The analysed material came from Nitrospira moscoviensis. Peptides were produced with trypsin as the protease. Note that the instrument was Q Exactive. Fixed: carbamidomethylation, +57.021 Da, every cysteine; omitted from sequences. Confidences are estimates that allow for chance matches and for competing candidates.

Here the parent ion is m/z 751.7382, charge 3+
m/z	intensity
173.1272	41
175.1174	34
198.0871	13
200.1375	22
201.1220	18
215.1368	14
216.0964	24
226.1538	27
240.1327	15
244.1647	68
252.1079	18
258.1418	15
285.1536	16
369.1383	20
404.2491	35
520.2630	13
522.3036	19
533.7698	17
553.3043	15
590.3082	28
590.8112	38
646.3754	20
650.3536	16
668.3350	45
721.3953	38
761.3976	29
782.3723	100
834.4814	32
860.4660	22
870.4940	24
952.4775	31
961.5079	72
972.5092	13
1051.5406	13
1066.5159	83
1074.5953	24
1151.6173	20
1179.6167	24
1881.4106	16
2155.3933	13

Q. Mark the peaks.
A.
* 173.1272 = int(TV-CO)
* 201.1220 = int(TV)
* 215.1368 = int(LT)
* 258.1418 = y2-H2O
* 285.1536 = int(NIG)
* 404.2491 = y3
* 533.7698 = b10++
* 553.3043 = b5
* 590.3082 = b11++
* 590.8112 = b11++ 13C
* 646.3754 = y5
* 668.3350 = b6
* 761.3976 = y6
* 782.3723 = b7
* 860.4660 = y7
* 952.4775 = b9
* 961.5079 = y8
* 1066.5159 = b10
* 1074.5953 = y9
* 1179.6167 = b11

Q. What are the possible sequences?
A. RGPELDNIGNLLTVDEIKEK (high, 99%)

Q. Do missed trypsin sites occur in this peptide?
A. Cleavage did not occur after R1 and K18; the total is 2.